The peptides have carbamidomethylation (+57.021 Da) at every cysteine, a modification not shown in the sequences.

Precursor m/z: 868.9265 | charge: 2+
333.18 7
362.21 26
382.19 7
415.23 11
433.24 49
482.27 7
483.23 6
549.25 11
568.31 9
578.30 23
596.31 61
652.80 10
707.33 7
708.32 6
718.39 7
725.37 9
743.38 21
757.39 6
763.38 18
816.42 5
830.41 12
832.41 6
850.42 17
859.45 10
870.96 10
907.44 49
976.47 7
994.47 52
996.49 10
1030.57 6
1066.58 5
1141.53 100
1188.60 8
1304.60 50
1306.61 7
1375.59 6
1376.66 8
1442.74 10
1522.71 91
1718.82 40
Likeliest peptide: TIFAYFSGSK[hydroxyisobutyryl]DTEGK (0.90)
Molecular formula: C79H117N17O27
Theoretical neutral mass: 1735.8305 Da
Explained intensity: 79%
Bond coverage: 10 of 14
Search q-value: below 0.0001
Protein's organism: Mus musculus
Observed mass: 1735.838 Da
Order not fixed by the main ion series: T1-I2, D11-T12, E13-K15
Peak assignments:
| m/z | ion |
|---|---|
| 333.18 | y3 |
| 362.21 | b3 |
| 415.23 | b4-H2O |
| 433.24 | b4 |
| 549.25 | y5 |
| 568.31 | a5 |
| 578.30 | b5-H2O |
| 596.31 | b5 |
| 652.80 | y11 2+ |
| 725.37 | b6-H2O |
| 743.38 | b6 |
| 763.38 | y6 |
| 830.41 | b7 |
| 832.41 | y7-H2O |
| 850.42 | y7 |
| 907.44 | y8 |
| 994.47 | y9 |
| 1141.53 | y10 |
| 1188.60 | b10 |
| 1304.60 | y11 |
| 1522.71 | y13 |

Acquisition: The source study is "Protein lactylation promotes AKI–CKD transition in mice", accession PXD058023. Source species: Mus musculus. Recorded for this sample: material: kidney. The enzyme used for digestion was trypsin. Run on timsTOF Pro. Charge deconvolution was applied to those fragments whose charge was readable.